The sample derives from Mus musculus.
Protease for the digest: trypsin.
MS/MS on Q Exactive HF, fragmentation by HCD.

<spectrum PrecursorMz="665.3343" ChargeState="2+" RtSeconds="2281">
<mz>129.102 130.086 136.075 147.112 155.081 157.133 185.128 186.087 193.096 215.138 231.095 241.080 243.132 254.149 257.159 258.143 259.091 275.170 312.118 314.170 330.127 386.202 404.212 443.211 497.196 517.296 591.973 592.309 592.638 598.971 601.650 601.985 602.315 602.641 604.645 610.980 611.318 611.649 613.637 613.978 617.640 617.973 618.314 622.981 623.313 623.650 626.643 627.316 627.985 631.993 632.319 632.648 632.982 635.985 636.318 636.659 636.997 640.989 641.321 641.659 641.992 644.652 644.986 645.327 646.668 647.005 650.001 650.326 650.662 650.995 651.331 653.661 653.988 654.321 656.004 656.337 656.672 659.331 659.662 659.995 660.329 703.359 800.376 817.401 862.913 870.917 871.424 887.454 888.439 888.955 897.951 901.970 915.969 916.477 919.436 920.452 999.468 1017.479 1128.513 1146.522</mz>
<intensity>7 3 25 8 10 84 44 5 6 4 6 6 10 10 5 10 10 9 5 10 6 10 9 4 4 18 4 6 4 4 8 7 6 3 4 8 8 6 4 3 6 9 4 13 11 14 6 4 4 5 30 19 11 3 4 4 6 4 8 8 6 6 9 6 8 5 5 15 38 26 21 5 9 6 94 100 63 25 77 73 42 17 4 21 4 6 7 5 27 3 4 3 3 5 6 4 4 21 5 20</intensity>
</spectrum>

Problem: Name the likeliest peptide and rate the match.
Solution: ALQEANADLEQK
Reliability: almost certain, 99%

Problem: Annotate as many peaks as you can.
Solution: {"129.10": "y1-H2O", "130.09": "y1-NH3", "147.11": "y1", "157.13": "a2", "185.13": "b2", "257.16": "y2-H2O", "258.14": "y2-NH3", "275.17": "y2", "386.20": "y3-H2O", "404.21": "y3", "517.30": "y4", "632.32": "y5", "703.36": "y6", "800.38": "y7-NH3", "817.40": "y7", "888.44": "y8", "999.47": "y9-H2O", "1017.48": "y9", "1128.51": "y10-NH3"}

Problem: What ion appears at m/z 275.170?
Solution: The ion observed at m/z 275.170 is y2. It represents the last 2 residues (QK), charge 1+.

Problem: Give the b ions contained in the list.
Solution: b2.